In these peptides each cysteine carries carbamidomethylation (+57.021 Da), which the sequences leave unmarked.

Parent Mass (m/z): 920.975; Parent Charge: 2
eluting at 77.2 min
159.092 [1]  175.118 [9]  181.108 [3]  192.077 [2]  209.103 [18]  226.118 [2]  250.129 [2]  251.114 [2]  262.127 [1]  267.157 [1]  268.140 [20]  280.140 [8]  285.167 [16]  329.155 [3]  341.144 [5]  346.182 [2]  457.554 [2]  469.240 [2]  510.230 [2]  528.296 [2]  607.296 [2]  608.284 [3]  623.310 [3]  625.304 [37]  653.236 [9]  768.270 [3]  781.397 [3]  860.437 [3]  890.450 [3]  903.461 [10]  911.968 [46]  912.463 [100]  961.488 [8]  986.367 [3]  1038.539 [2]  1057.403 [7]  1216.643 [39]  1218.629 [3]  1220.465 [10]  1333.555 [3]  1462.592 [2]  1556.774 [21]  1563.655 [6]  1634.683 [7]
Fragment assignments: 175.12 (y1); 346.18 (y3); 860.44 (y8); 961.49 (y9); 1216.64 (y12); 1556.77 (y16); 285.17 (b2); 625.30 (b6); 781.40 (b8); 1038.54 (b11); 329.16 (y3-NH3); 267.16 (b2-H2O); 268.14 (b2-NH3); 607.30 (b6-H2O); 608.28 (b6-NH3); 911.97 (precursor-H2O 2+); 912.46 (precursor-NH3 2+); 226.12 (int PAG); 341.14 (int PAGD); 159.09 (imm. W)
Rank 1: QRPAGDGVVTGWGTINGR [90%]
Modifications: none | Monoisotopic mass: 1839.9340 Da | Bonds covered: 8 of 17 | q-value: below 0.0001 | From protein: Propionyl-CoA carboxylase beta chain (pccB, Q5LUG0) | Stretches of unproven order: Q1-R2, P3-D6, G7-V8, W12-I15, N16-G17
Another precursor seems to contribute: AHATEIYAAFDGCCEK, 2+, precursor 921.89. Ions: 209.10 (b2); 280.14 (b3); 510.23 (b5); 653.24 (y5); 768.27 (y6); 986.37 (y8); 1057.40 (y9); 1220.47 (y10); 1333.56 (y11); 1462.59 (y12); 1634.68 (y14)

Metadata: Organisms in this study: Alteromonas macleodii and Ruegeria pomeroyi DSS-3. Sample details: strain: DSS-3; material: cells; medium: acetate. Proteins were subjected to digestion with trypsin. Acquisition instrument: Orbitrap Fusion.